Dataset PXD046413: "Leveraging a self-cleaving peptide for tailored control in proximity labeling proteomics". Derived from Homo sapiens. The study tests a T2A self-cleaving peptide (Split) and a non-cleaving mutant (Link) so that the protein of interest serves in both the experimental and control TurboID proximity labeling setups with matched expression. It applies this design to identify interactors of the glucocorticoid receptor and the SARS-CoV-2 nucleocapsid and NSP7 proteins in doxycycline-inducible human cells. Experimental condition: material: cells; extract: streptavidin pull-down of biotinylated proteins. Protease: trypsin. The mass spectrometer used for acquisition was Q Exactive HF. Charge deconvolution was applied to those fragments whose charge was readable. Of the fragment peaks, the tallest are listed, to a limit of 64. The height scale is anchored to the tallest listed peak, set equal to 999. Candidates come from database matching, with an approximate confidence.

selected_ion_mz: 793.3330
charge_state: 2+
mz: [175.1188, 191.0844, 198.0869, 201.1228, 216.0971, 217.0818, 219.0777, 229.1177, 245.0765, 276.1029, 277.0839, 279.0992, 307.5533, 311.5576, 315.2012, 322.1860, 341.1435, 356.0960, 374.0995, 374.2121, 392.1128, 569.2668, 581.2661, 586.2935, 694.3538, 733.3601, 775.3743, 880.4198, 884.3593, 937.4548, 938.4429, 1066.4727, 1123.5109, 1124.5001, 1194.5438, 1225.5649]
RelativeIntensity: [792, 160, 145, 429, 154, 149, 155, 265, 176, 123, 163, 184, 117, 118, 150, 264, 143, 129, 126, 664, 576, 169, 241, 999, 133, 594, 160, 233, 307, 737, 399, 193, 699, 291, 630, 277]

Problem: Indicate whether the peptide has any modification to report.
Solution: Yes, it has oxidation on M3.

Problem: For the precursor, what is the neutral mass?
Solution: Evaluating 2 × (m/z − 1.00728) gives 1584.651 Da.

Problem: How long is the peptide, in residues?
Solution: The peptide is 14 residues long.

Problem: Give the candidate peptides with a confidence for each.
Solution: DEM[+15.9949]AGEGFFPDQAR [confident, 99%]

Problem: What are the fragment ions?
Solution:
| m/z | ion |
|---|---|
| 175.1188 | y(1) |
| 374.2121 | y(3) |
| 586.2935 | y(5) |
| 733.3601 | y(6) |
| 880.4198 | y(7) |
| 937.4548 | y(8) |
| 1123.5109 | y(10) |
| 1194.5438 | y(11) |
| 245.0765 | b(2) |
| 392.1128 | b(3) |
| 569.2668 | y(5)-17 |
| 374.0995 | b(3)-18 |
| 217.0818 | a(2) |
| 191.0844 | M[+15.9949]A-28 internal |
| 219.0777 | M[+15.9949]A internal |
| 276.1029 | M[+15.9949]AG internal |
| 277.0839 | EM[+15.9949] internal |
| 341.1435 | PDQ internal |

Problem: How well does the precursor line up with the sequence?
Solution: theoretical_mz=793.3330; error=0.0 ppm.

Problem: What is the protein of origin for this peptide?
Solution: Torsin-4A (TOR4A, Q9NXH8), residues 377 to 390.

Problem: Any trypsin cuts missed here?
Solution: It has none.

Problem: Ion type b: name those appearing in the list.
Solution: b2 and b3.